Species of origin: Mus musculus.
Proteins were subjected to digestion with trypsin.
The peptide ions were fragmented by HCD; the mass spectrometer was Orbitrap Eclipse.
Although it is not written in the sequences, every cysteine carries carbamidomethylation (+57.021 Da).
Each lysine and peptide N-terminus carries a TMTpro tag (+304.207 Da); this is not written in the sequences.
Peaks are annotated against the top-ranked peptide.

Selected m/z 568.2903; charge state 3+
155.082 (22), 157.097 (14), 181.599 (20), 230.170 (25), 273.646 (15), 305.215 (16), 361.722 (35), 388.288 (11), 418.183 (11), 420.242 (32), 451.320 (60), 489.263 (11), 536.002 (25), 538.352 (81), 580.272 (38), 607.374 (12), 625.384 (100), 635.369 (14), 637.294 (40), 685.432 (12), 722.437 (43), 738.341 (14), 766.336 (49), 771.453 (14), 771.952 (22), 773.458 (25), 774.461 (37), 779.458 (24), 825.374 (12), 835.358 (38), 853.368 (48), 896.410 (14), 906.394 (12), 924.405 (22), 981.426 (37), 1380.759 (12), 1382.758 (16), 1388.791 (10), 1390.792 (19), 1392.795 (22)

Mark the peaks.
451.320 y1 +K | 538.352 y2 +S | 625.384 y3 +S | 722.437 y4 +P | 361.722 y4(2+) | 779.458 y5 +G | 420.242 b1 +D | 580.272 b2 +C | 637.294 b3 +G | 766.336 b4 +E | 853.368 b5 +S | 924.405 b6 +A | 981.426 b7 +G | 607.374 y3-H2O | 835.358 b5-H2O | 906.394 b6-H2O | 738.341 a4 | 825.374 a5 | 896.410 a6 | 155.082 int. GP | 305.215 intact tag

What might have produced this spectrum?
1. DCGESAGPSSK (99%)

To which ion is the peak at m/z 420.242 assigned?
The peak at m/z 420.242 is the ion b1, which here means the first residue (D), charge 1+.

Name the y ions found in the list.
y1, y2, y3, y4 and y5.

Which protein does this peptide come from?
Frizzled-6 (Fzd6, Q61089), residues 614 to 624.

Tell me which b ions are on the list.
b1, b2, b3, b4, b5, b6 and b7.